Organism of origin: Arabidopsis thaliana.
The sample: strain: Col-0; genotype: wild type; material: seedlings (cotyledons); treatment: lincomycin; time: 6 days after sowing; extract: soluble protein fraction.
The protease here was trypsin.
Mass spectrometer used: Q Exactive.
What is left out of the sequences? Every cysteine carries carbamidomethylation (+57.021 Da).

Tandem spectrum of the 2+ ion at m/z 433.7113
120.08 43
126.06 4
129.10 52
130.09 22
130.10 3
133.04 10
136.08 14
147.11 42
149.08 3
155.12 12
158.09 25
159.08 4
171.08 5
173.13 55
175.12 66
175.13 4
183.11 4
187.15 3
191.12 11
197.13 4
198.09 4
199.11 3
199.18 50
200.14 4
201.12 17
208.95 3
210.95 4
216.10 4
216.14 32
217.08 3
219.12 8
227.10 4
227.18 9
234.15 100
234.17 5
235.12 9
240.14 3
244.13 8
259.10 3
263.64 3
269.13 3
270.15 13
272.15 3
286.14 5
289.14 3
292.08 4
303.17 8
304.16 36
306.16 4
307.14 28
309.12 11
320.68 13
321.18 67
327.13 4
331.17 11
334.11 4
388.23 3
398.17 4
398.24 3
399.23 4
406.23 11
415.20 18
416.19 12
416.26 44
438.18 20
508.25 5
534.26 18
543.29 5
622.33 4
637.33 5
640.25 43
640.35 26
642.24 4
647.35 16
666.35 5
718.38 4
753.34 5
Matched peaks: y1-H2O at 129.10 | y1-NH3 at 130.09 | immonium C(cam) at 133.04 | y1 at 147.11 | a2 at 199.18 | b2 at 227.18 | y2-H2O at 289.14 | y2 at 307.14 | y3 at 438.18 | y5 at 640.25 | y6 at 753.34
Sequence: LISDMCK
Estimated confidence: 95%
Not ruled out: nothing close
PTMs: only the fixed ones
Matched intensity: 25%
Measured neutral mass: 865.408 Da